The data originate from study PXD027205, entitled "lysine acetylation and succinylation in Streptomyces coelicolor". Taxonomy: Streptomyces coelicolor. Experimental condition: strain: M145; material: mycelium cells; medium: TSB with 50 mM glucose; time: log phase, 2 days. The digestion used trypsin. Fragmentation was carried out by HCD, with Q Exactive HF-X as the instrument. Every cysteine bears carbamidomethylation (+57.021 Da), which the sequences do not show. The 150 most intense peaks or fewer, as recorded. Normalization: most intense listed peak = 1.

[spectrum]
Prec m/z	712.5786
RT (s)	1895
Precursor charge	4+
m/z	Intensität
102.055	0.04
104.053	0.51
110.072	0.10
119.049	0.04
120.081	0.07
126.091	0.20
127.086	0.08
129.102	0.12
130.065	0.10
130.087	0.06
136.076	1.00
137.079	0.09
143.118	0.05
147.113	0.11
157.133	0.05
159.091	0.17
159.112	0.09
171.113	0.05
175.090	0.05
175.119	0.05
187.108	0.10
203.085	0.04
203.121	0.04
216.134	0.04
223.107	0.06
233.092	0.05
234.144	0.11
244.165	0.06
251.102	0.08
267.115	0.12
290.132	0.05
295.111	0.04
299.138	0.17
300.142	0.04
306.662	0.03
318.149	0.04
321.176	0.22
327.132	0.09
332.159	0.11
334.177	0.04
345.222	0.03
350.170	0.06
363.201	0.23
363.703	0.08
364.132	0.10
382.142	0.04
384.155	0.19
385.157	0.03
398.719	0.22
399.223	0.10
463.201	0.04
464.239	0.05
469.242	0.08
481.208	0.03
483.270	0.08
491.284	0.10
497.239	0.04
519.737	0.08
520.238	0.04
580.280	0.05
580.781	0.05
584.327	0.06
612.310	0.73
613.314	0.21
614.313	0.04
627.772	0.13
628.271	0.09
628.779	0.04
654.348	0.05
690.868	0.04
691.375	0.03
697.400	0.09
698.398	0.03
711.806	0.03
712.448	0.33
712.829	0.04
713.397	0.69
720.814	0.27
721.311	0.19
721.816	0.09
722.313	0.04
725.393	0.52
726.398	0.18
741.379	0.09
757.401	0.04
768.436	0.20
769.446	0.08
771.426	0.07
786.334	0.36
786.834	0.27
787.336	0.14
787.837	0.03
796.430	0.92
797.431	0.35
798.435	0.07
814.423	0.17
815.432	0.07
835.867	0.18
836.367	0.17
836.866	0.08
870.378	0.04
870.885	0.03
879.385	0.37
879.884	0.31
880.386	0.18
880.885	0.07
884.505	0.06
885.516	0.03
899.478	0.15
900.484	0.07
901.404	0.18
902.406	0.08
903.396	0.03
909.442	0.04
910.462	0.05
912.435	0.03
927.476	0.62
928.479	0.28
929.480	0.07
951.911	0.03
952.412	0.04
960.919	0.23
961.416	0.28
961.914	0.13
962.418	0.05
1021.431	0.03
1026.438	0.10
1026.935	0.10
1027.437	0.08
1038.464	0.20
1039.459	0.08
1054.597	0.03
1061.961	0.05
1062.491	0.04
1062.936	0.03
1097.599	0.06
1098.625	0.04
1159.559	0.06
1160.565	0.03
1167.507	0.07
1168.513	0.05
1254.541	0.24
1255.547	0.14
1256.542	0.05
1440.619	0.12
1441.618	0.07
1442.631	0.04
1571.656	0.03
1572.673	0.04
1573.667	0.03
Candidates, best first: {"RPTGAELAMYSVMWSEHCSYK[+42.0106]SSK": "99%"}
Molecular formula: C123H187N33O39S3
Bond coverage: 19 of 23
Source protein: Phosphoribosylformylglycinamidine synthase subunit PurL (purL, Q9RKK5)
Neutral mass: 2846.285 Da
Order taken from the database: R1-A5
Fragment assignments:
147.113 → y1
234.144 → y2
321.176 → y3
491.284 → y4
654.348 → y5
741.379 → y6
901.404 → y7
1038.464 → y8
519.737 → y8^2
1167.507 → y9
1254.541 → y10
627.772 → y10^2
1440.619 → y11
720.814 → y11^2
1571.656 → y12
786.334 → y12^2
835.867 → y13^2
879.385 → y14^2
960.919 → y15^2
1026.438 → y16^2
1061.961 → y17^2
483.270 → b5
612.310 → b6
306.662 → b6^2
725.393 → b7
363.201 → b7^2
796.430 → b8
398.719 → b8^2
927.476 → b9
464.239 → b9^2
129.102 → y1-18
130.087 → y1-17
216.134 → y2-18
1021.431 → y8-17
870.378 → y14-18^2
951.911 → y15-18^2
1159.559 → b11-18
580.280 → b11-18^2
697.400 → a7
768.436 → a8
899.478 → a9
159.112 → int SV-28
175.090 → int AM-28
187.108 → int SV
203.085 → int AM
223.107 → int YS-28
233.092 → int YS-18
251.102 → int YS
267.115 → int MY-28
295.111 → int MY
318.149 → int SVM
332.159 → int YSV-18
334.177 → int YK[+42.0106]
350.170 → int YSV
364.132 → int MYS-18
382.142 → int MYS
481.208 → int MYSV
102.055 → imm(E)
104.053 → imm(M)
110.072 → imm(H)
126.091 → imm(K(ac)-17)
136.076 → imm(Y)
143.118 → imm(K(ac))
159.091 → imm(W)
137.079 → imm(Y)+i
363.703 → b7^2+i
399.223 → b8^2+i
520.238 → y8^2+i
580.781 → b11-18^2+i
613.314 → b6+i
614.313 → b6+2i
628.271 → y10^2+i
698.398 → a7+i
721.311 → y11^2+i
721.816 → y11^2+2i
722.313 → y11^2+3i
726.398 → b7+i
769.446 → a8+i
786.834 → y12^2+i
787.336 → y12^2+2i
787.837 → y12^2+3i
797.431 → b8+i
798.435 → b8+2i
836.367 → y13^2+i
836.866 → y13^2+2i
870.885 → y14-18^2+i
879.884 → y14^2+i
880.386 → y14^2+2i
880.885 → y14^2+3i
900.484 → a9+i
902.406 → y7+i
928.479 → b9+i
929.480 → b9+2i
952.412 → y15-18^2+i
961.416 → y15^2+i
961.914 → y15^2+2i
962.418 → y15^2+3i
1026.935 → y16^2+i
1027.437 → y16^2+2i
1039.459 → y8+i
1160.565 → b11-18+i
1168.513 → y9+i
1255.547 → y10+i
1256.542 → y10+2i
1441.618 → y11+i
1442.631 → y11+2i
1572.673 → y12+i
1573.667 → y12+2i